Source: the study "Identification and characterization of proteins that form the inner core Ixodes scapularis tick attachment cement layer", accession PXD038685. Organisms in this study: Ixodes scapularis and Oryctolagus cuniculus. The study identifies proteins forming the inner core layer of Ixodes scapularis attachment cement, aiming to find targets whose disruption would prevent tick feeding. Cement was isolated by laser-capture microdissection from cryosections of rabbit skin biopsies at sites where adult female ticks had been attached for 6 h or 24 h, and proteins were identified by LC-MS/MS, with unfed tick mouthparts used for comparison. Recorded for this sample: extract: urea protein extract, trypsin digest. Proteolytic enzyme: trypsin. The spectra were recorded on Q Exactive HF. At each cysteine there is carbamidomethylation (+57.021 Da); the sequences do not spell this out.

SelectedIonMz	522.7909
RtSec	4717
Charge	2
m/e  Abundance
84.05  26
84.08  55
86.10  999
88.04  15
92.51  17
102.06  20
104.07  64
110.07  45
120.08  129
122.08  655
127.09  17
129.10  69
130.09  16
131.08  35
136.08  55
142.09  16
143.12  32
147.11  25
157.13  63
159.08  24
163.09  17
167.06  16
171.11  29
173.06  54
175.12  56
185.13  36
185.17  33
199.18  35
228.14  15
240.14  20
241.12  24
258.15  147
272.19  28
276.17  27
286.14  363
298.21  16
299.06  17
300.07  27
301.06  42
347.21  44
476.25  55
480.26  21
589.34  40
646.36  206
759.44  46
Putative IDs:
1. DGLIGLEATR, probability 99%
Modified residues: none; Backbone bonds with an ion: 8 of 9; Organism: Ixodes scapularis; Precursor neutral mass: 1043.567 Da
Labelled peaks: 84.05 is E-H2O immonium | 86.10 is L/I immonium | 88.04 is a_1 | 102.06 is E immonium | 143.12 is internal GL-CO | 171.11 is internal GL | 173.06 is b_2 | 175.12 is y_1 | 258.15 is a_3 | 276.17 is y_2 | 286.14 is b_3 | 347.21 is y_3 | 476.25 is y_4 | 589.34 is y_5 | 646.36 is y_6 | 759.44 is y_7